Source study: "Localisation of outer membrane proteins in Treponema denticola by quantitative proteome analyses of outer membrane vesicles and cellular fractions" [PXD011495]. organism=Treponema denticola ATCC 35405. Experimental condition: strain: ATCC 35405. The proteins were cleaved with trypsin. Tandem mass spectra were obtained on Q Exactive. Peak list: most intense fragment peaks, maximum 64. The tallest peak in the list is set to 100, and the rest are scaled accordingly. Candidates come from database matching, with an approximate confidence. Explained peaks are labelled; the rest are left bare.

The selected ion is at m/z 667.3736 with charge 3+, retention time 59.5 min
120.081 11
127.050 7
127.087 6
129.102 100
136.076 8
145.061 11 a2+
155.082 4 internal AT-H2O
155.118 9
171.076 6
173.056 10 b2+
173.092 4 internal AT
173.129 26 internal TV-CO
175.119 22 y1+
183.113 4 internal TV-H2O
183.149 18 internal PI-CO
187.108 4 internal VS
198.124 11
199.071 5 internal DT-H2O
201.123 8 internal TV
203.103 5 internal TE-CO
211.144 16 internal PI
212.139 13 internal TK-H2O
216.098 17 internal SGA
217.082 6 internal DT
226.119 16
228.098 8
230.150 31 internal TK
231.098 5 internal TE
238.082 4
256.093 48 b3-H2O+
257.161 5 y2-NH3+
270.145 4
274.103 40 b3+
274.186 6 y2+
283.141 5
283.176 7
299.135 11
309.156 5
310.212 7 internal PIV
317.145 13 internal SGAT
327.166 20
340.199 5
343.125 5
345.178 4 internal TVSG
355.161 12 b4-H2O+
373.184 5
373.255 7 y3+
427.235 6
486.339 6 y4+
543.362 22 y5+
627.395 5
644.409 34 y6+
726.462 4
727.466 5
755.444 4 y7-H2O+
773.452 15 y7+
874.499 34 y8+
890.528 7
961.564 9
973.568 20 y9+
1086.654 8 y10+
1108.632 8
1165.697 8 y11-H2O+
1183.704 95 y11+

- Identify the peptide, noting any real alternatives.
    GDTVSGATKPIVTETGLVVR | high

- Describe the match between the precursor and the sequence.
  The error is +2.0 ppm, given a calculated m/z of 667.3723.

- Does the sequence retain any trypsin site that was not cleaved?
  No site was missed.

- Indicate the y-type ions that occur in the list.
  y1, y2, y3, y4, y5, y6, y7, y8, y9, y10 and y11.

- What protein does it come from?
  Elongation factor P (efp, Q73P31), residues 142 to 161.